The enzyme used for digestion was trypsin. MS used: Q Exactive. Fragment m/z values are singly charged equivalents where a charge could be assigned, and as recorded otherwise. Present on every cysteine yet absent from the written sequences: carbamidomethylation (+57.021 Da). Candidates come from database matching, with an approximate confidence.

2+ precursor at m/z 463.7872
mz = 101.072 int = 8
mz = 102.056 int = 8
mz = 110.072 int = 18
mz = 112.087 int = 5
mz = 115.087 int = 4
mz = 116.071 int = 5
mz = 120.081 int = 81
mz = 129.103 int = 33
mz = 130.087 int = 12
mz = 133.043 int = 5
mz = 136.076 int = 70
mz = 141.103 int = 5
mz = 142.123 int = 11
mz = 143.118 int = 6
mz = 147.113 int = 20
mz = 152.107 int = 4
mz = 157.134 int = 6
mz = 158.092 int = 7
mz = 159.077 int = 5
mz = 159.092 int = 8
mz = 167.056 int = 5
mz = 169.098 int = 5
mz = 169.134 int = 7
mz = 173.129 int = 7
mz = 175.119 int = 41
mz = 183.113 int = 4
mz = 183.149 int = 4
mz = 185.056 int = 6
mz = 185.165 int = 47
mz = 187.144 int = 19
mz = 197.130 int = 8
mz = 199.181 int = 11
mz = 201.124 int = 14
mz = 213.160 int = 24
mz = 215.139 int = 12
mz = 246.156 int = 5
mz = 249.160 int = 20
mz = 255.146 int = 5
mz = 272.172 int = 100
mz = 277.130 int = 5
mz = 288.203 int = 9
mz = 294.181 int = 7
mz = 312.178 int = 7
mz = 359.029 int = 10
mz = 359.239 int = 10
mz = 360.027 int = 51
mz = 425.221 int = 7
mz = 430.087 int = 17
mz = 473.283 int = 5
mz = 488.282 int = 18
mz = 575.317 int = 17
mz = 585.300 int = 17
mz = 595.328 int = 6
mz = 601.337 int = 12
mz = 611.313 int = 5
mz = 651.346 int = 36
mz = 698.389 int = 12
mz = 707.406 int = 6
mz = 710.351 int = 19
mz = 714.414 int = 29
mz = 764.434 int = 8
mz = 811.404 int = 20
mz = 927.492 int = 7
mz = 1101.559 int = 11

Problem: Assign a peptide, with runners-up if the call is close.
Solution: VILTLDPR [probable]

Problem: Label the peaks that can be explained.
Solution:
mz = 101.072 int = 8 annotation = ?
mz = 102.056 int = 8 annotation = ?
mz = 110.072 int = 18 annotation = ?
mz = 112.087 int = 5 annotation = immonium R-17
mz = 115.087 int = 4 annotation = ?
mz = 116.071 int = 5 annotation = ?
mz = 120.081 int = 81 annotation = ?
mz = 129.103 int = 33 annotation = ?
mz = 130.087 int = 12 annotation = ?
mz = 133.043 int = 5 annotation = ?
mz = 136.076 int = 70 annotation = ?
mz = 141.103 int = 5 annotation = ?
mz = 142.123 int = 11 annotation = ?
mz = 143.118 int = 6 annotation = ?
mz = 147.113 int = 20 annotation = ?
mz = 152.107 int = 4 annotation = ?
mz = 157.134 int = 6 annotation = ?
mz = 158.092 int = 7 annotation = y1-17
mz = 159.077 int = 5 annotation = ?
mz = 159.092 int = 8 annotation = ?
mz = 167.056 int = 5 annotation = ?
mz = 169.098 int = 5 annotation = ?
mz = 169.134 int = 7 annotation = ?
mz = 173.129 int = 7 annotation = ?
mz = 175.119 int = 41 annotation = y1
mz = 183.113 int = 4 annotation = ?
mz = 183.149 int = 4 annotation = ?
mz = 185.056 int = 6 annotation = ?
mz = 185.165 int = 47 annotation = a2
mz = 187.144 int = 19 annotation = ?
mz = 197.130 int = 8 annotation = ?
mz = 199.181 int = 11 annotation = ?
mz = 201.124 int = 14 annotation = ?
mz = 213.160 int = 24 annotation = b2
mz = 215.139 int = 12 annotation = ?
mz = 246.156 int = 5 annotation = ?
mz = 249.160 int = 20 annotation = ?
mz = 255.146 int = 5 annotation = y2-17
mz = 272.172 int = 100 annotation = y2
mz = 277.130 int = 5 annotation = ?
mz = 288.203 int = 9 annotation = ?
mz = 294.181 int = 7 annotation = ?
mz = 312.178 int = 7 annotation = ?
mz = 359.029 int = 10 annotation = ?
mz = 359.239 int = 10 annotation = ?
mz = 360.027 int = 51 annotation = ?
mz = 425.221 int = 7 annotation = ?
mz = 430.087 int = 17 annotation = ?
mz = 473.283 int = 5 annotation = ?
mz = 488.282 int = 18 annotation = ?
mz = 575.317 int = 17 annotation = ?
mz = 585.300 int = 17 annotation = ?
mz = 595.328 int = 6 annotation = ?
mz = 601.337 int = 12 annotation = y5
mz = 611.313 int = 5 annotation = ?
mz = 651.346 int = 36 annotation = ?
mz = 698.389 int = 12 annotation = ?
mz = 707.406 int = 6 annotation = ?
mz = 710.351 int = 19 annotation = ?
mz = 714.414 int = 29 annotation = y6
mz = 764.434 int = 8 annotation = ?
mz = 811.404 int = 20 annotation = ?
mz = 927.492 int = 7 annotation = ?
mz = 1101.559 int = 11 annotation = ?